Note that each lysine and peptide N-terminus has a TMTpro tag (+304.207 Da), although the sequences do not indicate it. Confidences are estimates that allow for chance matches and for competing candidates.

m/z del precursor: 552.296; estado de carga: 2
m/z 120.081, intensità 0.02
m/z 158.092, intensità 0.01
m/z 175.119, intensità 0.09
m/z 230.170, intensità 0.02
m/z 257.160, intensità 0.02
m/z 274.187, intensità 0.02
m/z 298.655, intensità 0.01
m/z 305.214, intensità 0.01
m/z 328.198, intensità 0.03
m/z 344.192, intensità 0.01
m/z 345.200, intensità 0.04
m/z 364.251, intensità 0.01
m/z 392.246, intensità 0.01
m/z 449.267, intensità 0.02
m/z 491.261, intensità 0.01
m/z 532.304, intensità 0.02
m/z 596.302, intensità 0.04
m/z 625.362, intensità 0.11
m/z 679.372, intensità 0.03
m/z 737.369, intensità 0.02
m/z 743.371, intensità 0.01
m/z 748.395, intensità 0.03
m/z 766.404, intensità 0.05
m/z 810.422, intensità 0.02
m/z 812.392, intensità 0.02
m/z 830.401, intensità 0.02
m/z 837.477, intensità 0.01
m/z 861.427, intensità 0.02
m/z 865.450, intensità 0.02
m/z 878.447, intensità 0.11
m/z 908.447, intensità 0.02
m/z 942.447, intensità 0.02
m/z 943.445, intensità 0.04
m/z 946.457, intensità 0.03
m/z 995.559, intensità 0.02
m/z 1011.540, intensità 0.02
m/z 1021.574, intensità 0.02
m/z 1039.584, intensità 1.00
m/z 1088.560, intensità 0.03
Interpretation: SGM(+15.99)FSVR - confident
Modified residues: oxidation on M3; Elemental formula: C41[13C]7H79N11[15N]2O14S; Share of listed intensity explained: 21%; Bond coverage: 6 of 6; Protein match: Very-long-chain (3R)-3-hydroxyacyl-CoA dehydratase 1 (Hacd1, Q9QY80); Protein positions: 224-230; Neutral mass: 1102.577 Da
Fragment matches:
- y1, 175.119
- b5-CH4SO, 766.404
- b3, 596.302
- b4-CH4SO, 679.372
- immonium F, 120.081
- b3-CH4SO, 532.304
- y2-NH3, 257.160
- b2, 449.267
- b5, 830.401
- y2, 274.187
- b5-H2O, 812.392
- y1-NH3, 158.092
- tag ion, 305.214
- y3-NH3, 344.192
- a1, 364.251
- b4, 743.371
- b1, 392.246
- y4-NH3, 491.261

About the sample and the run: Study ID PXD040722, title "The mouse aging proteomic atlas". Origin (species): Mus musculus. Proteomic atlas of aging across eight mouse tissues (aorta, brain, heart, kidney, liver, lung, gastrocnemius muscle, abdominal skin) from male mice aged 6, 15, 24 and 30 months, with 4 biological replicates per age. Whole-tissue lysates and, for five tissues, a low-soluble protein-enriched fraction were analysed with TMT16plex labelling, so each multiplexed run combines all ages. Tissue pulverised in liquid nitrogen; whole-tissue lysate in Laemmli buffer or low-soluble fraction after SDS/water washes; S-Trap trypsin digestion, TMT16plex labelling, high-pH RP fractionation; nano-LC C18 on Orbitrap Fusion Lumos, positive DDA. Conditions of this sample: strain: C57BL/6J; genotype: wild type; mixed in run: ages 6, 15, 24 and 30 months. The enzyme used for digestion was trypsin. The instrument was Orbitrap Fusion Lumos.